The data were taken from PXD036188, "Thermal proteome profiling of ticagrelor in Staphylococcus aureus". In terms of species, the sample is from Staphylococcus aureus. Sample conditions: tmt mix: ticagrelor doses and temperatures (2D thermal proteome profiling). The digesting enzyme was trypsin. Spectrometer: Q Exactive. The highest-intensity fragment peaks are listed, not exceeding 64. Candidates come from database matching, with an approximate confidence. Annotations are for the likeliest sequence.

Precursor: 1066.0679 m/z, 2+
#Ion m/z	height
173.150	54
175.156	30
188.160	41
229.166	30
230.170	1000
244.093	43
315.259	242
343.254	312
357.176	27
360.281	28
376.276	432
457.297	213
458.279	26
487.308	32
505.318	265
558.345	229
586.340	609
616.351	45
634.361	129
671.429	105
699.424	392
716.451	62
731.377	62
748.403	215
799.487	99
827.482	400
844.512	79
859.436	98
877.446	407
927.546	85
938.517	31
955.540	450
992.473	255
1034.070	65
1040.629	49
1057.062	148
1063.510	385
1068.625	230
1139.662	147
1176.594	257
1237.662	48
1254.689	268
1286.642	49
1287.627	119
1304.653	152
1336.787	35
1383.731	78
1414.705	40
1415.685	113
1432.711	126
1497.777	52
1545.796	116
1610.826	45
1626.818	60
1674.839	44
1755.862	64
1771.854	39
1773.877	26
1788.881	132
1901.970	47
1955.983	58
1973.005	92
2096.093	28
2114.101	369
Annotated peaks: 230.170 cleaved tag, 244.093 internal-NE, 315.259 a1, 343.254 b1, 357.176 internal-NEL, 376.276 y1, 457.297 b2, 487.308 y2-H2O, 505.318 y2, 558.345 a3, 586.340 b3, 616.351 y3-H2O, 634.361 y3, 671.429 a4, 699.424 b4, 731.377 y4-NH3, 748.403 y4, 799.487 a5, 827.482 b5, 859.436 y5-H2O, 877.446 y5, 927.546 a6, 938.517 b6-NH3, 955.540 b6, 992.473 y6, 1040.629 a7, 1057.062 precursor-H2O 2+, 1063.510 y7, 1068.625 b7, 1139.662 b8, 1176.594 y8, 1237.662 b9-NH3, 1254.689 b9, 1286.642 y9-H2O, 1287.627 y9-NH3, 1304.653 y9, 1383.731 b10, 1414.705 y10-H2O, 1415.685 y10-NH3, 1432.711 y10, 1497.777 b11, 1545.796 y11, 1626.818 b12, 1674.839 y12, 1755.862 b13, 1771.854 y13-NH3, 1788.881 y13
Top hit: (+229.16)-INELQQLADENEEK(+229.16) (prob. 0.99)
Formula: C85[13C]8H153N21[15N]2O33 | Calculated monoisotopic mass: 2130.1210 Da | Mass error: +0.1 ppm | Intensity explained: 89% | Bonds covered: 13 of 13 | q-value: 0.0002 | Protein: Protein GrpE (grpE, P63191) | Species: Staphylococcus aureus | Measured neutral mass: 2130.121 Da